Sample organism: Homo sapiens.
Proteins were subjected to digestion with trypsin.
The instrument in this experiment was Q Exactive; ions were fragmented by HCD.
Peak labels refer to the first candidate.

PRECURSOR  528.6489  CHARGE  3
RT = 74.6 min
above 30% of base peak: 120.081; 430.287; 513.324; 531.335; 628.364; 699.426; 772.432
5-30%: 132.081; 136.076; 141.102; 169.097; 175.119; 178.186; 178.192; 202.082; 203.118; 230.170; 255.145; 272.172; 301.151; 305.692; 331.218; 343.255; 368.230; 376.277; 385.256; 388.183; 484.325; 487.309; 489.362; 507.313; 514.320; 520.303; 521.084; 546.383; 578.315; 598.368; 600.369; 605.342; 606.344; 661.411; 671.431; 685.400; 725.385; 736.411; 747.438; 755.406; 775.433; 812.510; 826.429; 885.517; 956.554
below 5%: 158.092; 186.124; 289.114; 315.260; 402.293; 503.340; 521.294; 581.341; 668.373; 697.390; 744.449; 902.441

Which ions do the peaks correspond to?
175.119 y(1) +R
272.172 y(2) +P
385.256 y(3) +L
484.325 y(4) +V
598.368 y(5) +N
685.400 y(6) +S
772.432 y(7) +S
885.517 y(8) +L
956.554 y(9) +A
331.218 b(1) +(tmt)-T
430.287 b(2) +V
531.335 b(3) +T
699.426 b(5) +PA
812.510 b(6) +L
158.092 y(1)-17
255.145 y(2)-17
368.230 y(3)-17
581.341 y(5)-17
668.373 y(6)-17
755.406 y(7)-17
513.324 b(3)-18
402.293 a(2)
503.340 a(3)
671.431 a(5)
141.102 internal-PA-28
169.097 internal-PA
202.082 internal-SN
289.114 internal-SSN
301.151 internal-SNV
388.183 internal-SSNV
230.170 cleaved tag

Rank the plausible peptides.
1. (tmt)-TVTPALSSNVLPR (0.99)

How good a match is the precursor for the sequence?
Calculated m/z 528.6488 implies an error of +0.2 ppm.